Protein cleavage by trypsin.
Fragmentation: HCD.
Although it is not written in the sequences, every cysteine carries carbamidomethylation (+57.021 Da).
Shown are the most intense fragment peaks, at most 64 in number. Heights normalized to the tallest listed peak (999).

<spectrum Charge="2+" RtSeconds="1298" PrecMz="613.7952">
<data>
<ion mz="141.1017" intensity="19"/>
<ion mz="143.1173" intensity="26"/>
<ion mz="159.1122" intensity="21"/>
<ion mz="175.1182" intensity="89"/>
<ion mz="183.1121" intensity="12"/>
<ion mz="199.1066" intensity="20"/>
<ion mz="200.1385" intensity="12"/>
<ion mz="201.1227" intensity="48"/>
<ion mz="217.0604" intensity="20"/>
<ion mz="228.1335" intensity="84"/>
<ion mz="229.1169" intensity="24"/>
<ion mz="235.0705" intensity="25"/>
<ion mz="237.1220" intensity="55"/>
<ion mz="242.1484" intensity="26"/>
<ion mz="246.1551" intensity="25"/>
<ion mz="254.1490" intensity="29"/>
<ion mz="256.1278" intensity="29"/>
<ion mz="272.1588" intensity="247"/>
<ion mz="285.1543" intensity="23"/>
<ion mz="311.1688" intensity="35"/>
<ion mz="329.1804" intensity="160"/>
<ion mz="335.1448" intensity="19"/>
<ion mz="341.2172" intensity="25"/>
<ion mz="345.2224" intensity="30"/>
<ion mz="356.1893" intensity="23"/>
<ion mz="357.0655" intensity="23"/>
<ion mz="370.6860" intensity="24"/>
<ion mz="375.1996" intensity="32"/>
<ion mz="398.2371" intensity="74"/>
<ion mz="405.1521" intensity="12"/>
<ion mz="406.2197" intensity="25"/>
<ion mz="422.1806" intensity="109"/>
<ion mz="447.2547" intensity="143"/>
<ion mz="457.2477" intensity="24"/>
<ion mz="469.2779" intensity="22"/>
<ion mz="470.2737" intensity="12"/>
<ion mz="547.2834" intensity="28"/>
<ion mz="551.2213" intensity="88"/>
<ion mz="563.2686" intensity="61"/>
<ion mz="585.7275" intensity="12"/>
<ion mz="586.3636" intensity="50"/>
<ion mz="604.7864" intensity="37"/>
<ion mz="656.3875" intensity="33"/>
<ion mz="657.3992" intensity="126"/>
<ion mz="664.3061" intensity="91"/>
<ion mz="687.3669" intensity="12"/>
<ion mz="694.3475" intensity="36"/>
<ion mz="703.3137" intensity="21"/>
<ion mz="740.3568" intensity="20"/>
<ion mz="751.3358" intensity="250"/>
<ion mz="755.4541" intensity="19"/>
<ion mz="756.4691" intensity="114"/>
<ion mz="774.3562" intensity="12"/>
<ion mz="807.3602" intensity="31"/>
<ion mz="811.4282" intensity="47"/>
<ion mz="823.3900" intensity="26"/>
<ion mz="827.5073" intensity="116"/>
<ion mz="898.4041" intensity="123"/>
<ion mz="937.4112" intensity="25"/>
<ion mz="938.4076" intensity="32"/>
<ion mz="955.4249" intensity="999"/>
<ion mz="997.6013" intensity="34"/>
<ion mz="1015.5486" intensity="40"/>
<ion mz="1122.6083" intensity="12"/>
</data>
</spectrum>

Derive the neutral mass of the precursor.
1225.576 Da [(m/z − 1.00728) × 2].

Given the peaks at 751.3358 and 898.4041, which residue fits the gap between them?
The gap is 147.0683, which matches phenylalanine (F), residue mass 147.0684.

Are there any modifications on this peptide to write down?
Yes. Modification list: acetylation on the N-terminus.

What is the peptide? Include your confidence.
1. [+42.0106]-TKGFSLESCR 98%

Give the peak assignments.
955.42: y8; 751.34: y6; 272.16: b2; 329.18: b3; 898.40: y7; 422.18: y3; 664.31: y5; 175.12: y1; 551.22: y4; 201.12: int(SL); 604.79: precursor-H2O^2; 311.17: b3-H2O; 938.41: y8-NH3; 254.15: b2-H2O; 937.41: y8-H2O; 335.14: y2; 405.15: y3-NH3; 183.11: int(SL-H2O)

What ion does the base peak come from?
m/z 955.4249 = y8; the last 8 residues (GFSLESCR), charge 1+.

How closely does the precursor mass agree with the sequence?
That is an error of -0.2 ppm, since the calculated m/z is 613.7953.

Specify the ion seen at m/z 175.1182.
The peak at m/z 175.1182 is y1: the last residue (R), charge 1+.